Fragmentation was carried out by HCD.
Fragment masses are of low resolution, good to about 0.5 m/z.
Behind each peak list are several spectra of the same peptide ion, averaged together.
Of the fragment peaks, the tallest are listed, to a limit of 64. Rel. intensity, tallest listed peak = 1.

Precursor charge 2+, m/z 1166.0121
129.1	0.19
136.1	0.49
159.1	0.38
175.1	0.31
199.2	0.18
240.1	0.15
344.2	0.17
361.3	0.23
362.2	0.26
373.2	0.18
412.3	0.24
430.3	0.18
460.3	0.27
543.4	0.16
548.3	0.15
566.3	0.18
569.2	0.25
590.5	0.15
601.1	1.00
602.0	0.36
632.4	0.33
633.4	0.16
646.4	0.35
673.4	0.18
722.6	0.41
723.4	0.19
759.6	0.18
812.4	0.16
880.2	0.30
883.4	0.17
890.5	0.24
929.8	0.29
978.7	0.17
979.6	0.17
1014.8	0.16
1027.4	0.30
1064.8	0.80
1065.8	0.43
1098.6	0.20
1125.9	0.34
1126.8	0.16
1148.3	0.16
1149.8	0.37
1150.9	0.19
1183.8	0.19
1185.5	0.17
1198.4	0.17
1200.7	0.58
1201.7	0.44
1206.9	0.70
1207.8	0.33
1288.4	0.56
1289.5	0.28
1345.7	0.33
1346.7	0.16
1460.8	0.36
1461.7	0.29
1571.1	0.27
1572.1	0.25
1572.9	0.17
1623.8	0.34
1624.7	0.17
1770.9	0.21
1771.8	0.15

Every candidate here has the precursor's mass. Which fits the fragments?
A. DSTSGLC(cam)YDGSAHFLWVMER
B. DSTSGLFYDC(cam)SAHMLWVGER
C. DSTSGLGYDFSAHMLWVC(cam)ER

Best fit: B
Matched b and y ions stand at 4 for A, 18 for B and 6 for C.

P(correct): 0.99
What each peak is: imm(Y) at 136.1 | imm(W) at 159.1 | y1 or a2 at 175.1 | y3-NH3 at 344.2 | y3 at 361.3 | b4-H2O at 373.2 | b5-H2O at 430.3 | y4 at 460.3 | b6-H2O at 543.4 | y5 at 646.4 | y11++ at 673.4 | y6 at 759.6 | y13++ at 812.4 | y7 at 890.5 | y17++ or b18++ at 1014.8 | y8 at 1027.4 | y9 at 1098.6 | y10 at 1185.5 | y11 at 1345.7 | y11 iso1 at 1346.7 | y12 at 1460.8 | y12 iso1 at 1461.7 | y13 at 1623.8 | y13 iso1 at 1624.7 | y14 at 1770.9 | y14 iso1 at 1771.8